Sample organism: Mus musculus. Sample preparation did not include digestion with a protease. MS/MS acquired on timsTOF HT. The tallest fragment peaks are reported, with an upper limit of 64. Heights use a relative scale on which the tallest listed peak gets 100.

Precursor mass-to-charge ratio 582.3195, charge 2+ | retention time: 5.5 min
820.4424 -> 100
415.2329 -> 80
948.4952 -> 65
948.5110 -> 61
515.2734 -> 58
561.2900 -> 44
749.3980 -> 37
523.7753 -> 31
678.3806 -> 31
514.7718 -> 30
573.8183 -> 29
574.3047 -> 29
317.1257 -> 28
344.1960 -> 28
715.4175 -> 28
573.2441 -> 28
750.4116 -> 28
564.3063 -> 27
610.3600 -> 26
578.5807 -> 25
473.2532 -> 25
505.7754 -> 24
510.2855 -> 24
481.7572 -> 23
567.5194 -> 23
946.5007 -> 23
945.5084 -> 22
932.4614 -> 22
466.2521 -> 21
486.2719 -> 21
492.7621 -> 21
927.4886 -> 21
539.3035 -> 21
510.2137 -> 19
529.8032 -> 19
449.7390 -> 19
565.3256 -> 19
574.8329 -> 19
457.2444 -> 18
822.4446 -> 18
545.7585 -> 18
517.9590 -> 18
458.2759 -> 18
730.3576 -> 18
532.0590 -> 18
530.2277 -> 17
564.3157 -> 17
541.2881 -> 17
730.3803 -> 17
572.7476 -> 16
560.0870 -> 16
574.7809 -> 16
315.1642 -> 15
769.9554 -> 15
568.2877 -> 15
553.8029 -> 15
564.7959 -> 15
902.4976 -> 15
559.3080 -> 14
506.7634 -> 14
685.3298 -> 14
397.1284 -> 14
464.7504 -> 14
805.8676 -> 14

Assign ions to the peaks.
ion	m/z
y7	749.3980
y8 +A	820.4424
y9 +Q	948.4952
b3 +SKQ	344.1960
b4 +A	415.2329
b5 +A	486.2719
b7 +KT	715.4175
b9 +ET	945.5084
b9²⁺	473.2532
b10²⁺ +T	523.7753
y10-H2O²⁺	529.8032
b9-H2O	927.4886
b10-H2O²⁺	514.7718
b10-NH3²⁺	515.2734
a5	458.2759

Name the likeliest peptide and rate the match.
SKQAAKTETTV (prob. 99%)

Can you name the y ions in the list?
y7, y8 and y9.